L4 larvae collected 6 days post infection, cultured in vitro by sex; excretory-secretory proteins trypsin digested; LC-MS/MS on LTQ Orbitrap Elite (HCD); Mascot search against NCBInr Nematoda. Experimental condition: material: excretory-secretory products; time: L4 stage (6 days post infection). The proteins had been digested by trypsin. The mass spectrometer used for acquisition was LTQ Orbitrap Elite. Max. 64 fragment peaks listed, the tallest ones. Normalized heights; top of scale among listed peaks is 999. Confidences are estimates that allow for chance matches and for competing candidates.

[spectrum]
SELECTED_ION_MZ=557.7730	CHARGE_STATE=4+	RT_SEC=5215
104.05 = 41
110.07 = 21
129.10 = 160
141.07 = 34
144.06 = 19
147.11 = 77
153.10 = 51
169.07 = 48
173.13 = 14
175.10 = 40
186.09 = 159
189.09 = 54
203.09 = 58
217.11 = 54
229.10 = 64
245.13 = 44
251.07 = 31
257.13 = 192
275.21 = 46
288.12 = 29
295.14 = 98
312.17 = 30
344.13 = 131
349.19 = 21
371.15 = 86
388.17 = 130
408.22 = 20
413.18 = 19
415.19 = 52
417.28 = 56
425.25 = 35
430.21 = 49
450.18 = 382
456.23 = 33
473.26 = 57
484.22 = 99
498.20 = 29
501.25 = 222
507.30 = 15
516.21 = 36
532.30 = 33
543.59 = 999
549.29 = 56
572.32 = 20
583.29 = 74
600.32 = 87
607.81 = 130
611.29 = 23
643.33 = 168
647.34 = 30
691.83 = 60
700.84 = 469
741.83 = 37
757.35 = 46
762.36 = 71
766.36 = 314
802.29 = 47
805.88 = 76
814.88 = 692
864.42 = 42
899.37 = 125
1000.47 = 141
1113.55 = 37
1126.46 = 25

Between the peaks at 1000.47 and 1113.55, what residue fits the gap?
The two peaks differ by 113.08; this matches leucine or isoleucine (L/I), residue mass 113.08.

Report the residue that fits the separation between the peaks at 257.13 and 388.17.
For a gap of 131.04, the match is methionine (M), with residue mass 131.04.

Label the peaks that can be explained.
mz,ion
147.11,y(1)
275.21,y(2)
417.28,y(4)
532.30,y(5)
647.34,y(6)
762.36,y(7)
1000.47,y(9)
1113.55,y(10)
607.81,y(11)++
643.33,y(12)++
700.84,y(13)++
766.36,y(14)++
814.88,y(15)++
543.59,y(15)+++
864.42,y(16)++
186.09,b(2)
257.13,b(3)
388.17,b(4)
501.25,b(5)
600.32,b(6)
129.10,y(1)-H2O
691.83,y(13)-H2O++
757.35,y(14)-H2O++
805.88,y(15)-H2O++
484.22,b(5)-NH3
583.29,b(6)-NH3
473.26,a(5)
572.32,a(6)
203.09,int. AM
229.10,int. PM
245.13,int. ML
288.12,int. DAT
430.21,int. NAML
516.21,int. PMDAT
104.05,imm M
110.07,imm H

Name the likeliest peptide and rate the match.
ANAMLVPMDATITHDDDAAKK
Conf.: firm, 99%

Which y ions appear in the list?
y1, y2, y4, y5, y6, y7, y9, y10, y11, y12, y13, y14, y15 and y16.

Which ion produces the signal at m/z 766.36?
Peak m/z 766.36 -> y(14)++: the last 14 residues (MDATITHDDDAAKK), charge 2+.